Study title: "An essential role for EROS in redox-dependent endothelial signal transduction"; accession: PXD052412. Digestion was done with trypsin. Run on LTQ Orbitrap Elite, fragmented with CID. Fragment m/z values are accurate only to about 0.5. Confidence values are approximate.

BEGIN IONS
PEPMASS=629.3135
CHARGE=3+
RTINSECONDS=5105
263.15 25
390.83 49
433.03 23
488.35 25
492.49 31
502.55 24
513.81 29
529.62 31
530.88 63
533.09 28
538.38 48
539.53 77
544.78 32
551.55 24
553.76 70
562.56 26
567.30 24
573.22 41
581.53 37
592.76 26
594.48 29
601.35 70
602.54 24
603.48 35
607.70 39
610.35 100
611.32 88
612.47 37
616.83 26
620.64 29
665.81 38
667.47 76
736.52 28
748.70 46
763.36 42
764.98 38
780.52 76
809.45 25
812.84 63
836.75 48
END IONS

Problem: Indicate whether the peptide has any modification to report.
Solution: None to report.

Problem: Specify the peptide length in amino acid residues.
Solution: The peptide is 16 residues long.

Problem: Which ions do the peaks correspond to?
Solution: {"y2 +PF": 263.15, "y4 +FK": 538.38, "y5 +E": 667.47, "y6 +L": 780.52, "y9^2+ +PSL": 539.53, "b7": 809.45, "b10^2+ +PSL": 553.76, "b11^2+ +L": 610.35, "b13^2+ +EF": 748.70, "b14^2+ +K": 812.84, "b9-H2O^2+": 488.35}

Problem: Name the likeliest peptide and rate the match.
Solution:
1. GKDYESEPSLLEFKPF (prob. 99%)